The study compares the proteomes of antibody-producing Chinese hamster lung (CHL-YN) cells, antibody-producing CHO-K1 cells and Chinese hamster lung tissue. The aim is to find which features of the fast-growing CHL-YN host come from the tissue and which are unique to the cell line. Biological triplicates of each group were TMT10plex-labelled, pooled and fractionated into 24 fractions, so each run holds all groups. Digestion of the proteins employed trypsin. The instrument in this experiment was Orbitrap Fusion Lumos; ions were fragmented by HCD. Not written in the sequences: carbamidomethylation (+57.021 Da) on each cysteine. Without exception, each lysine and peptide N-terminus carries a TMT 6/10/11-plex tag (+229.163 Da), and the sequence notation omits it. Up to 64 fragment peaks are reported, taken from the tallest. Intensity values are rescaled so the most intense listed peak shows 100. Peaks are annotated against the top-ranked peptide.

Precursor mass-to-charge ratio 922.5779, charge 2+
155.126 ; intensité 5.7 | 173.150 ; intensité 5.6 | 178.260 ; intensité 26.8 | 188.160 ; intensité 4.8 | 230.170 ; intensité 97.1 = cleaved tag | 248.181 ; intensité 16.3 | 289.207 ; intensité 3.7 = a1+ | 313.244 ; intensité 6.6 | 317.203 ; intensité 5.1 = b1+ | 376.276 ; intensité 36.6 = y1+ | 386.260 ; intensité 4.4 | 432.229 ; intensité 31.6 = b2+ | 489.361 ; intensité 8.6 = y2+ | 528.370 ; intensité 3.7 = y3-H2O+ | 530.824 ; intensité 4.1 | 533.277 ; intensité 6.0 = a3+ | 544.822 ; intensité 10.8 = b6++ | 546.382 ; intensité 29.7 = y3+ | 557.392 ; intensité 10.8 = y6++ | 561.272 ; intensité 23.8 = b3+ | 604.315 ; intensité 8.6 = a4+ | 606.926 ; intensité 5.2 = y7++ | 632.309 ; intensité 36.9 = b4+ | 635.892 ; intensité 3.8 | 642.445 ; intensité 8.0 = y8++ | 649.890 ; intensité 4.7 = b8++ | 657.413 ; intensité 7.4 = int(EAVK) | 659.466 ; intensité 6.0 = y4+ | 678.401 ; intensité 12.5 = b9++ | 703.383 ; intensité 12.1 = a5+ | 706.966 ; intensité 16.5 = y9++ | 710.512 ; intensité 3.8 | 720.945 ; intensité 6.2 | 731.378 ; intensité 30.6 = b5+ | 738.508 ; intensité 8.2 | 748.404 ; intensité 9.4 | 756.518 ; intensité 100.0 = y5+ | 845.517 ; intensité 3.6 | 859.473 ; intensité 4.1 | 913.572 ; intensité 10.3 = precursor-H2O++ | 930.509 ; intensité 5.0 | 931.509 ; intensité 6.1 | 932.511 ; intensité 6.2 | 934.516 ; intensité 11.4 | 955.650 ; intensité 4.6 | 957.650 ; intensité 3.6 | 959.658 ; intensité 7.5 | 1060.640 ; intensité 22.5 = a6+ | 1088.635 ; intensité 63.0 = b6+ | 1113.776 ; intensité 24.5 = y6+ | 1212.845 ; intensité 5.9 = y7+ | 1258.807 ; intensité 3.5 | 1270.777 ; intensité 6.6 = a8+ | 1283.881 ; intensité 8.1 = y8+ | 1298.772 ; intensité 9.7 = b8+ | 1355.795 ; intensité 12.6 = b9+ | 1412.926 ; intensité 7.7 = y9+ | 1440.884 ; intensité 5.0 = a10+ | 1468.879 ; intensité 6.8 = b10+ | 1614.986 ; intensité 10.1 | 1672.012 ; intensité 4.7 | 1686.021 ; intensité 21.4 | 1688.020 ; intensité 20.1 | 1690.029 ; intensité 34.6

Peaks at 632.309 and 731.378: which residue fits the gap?
Delta = 99.069; match: valine (V) (residue mass 99.068).

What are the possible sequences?
SDEAVKPLGIK, almost certain

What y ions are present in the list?
y1, y2, y3, y4, y5, y6, y7, y8 and y9.